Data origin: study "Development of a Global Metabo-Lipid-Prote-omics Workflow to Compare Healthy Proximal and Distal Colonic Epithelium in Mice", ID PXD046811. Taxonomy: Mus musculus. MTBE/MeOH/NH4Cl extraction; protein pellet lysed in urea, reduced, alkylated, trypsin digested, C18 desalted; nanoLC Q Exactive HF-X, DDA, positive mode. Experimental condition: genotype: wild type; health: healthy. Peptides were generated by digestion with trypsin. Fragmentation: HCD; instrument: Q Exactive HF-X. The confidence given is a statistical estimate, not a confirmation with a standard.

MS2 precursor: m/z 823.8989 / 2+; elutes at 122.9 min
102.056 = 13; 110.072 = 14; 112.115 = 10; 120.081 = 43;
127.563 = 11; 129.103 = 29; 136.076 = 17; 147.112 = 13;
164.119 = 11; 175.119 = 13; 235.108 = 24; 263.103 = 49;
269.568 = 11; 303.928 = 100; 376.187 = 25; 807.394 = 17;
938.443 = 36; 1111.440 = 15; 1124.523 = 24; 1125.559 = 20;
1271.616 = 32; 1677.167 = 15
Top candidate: DFLFSVMFEQVER, 0.99
Monoisotopic mass: 1645.7810 Da
Precursor error: +1.3 ppm
Share of listed intensity explained: 47%
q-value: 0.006
Protein match: Calcium uptake protein 2, mitochondrial (Micu2, Q8CD10)
Neutral mass: 1645.783 Da
Residues the ladder does not order: D1-F2, F4-V6, F8-E12
Annotation: y1 at 175.12, y6 at 807.39, y7 at 938.44, y10 at 1271.62, b2 at 263.10, b3 at 376.19, a2 at 235.11, imm(E) at 102.06, imm(F) at 120.08